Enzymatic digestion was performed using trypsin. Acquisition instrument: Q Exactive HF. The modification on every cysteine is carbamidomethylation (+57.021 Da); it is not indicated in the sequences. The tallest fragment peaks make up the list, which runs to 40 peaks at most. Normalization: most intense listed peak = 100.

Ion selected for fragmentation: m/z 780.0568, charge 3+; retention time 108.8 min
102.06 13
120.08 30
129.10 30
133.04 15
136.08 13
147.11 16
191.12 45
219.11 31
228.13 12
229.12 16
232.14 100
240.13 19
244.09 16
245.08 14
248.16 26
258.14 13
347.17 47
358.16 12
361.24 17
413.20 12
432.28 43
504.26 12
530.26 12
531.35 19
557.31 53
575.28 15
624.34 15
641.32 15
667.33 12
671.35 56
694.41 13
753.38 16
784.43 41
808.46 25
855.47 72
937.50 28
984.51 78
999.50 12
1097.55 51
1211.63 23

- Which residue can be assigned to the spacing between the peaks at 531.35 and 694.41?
  Between the peaks lies a gap of 163.06, matching tyrosine (Y), for which the residue mass is 163.06.

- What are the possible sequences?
  EKTPSVELDELCENYVALTK
Match probability: 99%

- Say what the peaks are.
  102.06: a1 | 129.10: y1-H2O | 133.04: Imm-C(cam) | 136.08: Imm-Y | 147.11: y1 | 240.13: b2-H2O | 248.16: y2 | 258.14: b2 | 358.16: int(ELD) | 361.24: y3 | 432.28: y4 | 531.35: y5 | 624.34: b6-H2O | 641.32: int(PSVELD) | 694.41: y6 | 753.38: b7-H2O | 808.46: y7 | 937.50: y8 | 999.50: b9

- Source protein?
  DnaJ domain-containing protein (HCBAA847_1001, A0AAI8MMX9), residues 121 to 140.

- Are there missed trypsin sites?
  The enzyme failed to cut after K2, giving a count of 1.